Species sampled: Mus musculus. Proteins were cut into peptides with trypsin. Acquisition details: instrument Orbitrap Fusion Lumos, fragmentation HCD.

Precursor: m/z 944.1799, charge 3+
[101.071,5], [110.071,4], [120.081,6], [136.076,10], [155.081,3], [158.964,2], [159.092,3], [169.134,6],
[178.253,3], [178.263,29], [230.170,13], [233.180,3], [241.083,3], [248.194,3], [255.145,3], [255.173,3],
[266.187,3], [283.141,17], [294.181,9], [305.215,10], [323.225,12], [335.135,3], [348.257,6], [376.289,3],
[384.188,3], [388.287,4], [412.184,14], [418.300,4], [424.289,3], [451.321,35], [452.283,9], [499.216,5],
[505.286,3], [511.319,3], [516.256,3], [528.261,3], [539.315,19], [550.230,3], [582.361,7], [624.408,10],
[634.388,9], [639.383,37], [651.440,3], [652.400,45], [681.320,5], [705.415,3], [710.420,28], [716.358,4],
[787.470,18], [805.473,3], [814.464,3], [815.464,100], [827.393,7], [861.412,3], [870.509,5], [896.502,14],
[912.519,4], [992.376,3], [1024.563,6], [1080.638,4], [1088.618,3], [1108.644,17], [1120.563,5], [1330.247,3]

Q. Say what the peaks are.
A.
mz,ion
815.464,b4+
652.400,b3+
639.383,y3+
451.321,y1+
710.420,y4+
539.315,b2+
787.470,a4+
1108.644,b7+
283.141,int PGQ
896.502,y5+
412.184,int PGQE
305.215,intact tag
136.076,imm. Y
624.408,a3+
634.388,b3-H2O+
452.283,b1+
294.181,int PPV
582.361,y2+
1024.563,y6+
120.081,imm. F
499.216,int PGQES
101.071,imm. Q
1080.638,a7+
912.519,b5+
155.081,int PG
424.289,a1+
511.319,a2+
159.092,imm. W

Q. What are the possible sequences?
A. [+304.2071]-FSLYPPVPGQESSLQWAGMK[+304.2071] (near certain)

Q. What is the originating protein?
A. Small ribosomal subunit protein uS11m (Mrps11, Q9DCA2), residues 57 to 76.

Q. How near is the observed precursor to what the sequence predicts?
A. Against the calculated m/z of 944.1746, the error is +5.6 ppm.

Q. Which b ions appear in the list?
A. b1, b2, b3, b4, b5 and b7.

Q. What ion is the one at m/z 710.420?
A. Identity of m/z 710.420: y4+ - the last 4 residues (AGMK), charge 1+.